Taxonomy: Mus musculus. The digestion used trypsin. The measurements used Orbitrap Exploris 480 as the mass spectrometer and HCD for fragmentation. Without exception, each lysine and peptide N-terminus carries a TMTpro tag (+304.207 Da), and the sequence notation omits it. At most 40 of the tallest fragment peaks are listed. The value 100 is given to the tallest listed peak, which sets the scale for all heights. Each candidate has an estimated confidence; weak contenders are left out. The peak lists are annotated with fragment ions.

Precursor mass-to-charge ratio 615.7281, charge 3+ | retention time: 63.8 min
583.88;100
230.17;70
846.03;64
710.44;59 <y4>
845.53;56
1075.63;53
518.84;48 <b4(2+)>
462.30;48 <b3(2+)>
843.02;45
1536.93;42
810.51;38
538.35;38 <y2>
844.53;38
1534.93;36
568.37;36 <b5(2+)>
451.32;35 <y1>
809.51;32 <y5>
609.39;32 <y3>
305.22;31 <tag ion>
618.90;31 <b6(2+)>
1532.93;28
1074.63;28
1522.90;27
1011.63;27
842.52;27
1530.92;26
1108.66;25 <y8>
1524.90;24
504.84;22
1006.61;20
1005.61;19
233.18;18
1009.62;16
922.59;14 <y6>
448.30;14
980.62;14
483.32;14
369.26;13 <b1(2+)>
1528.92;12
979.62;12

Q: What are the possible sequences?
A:
1. KGELVTASK	firm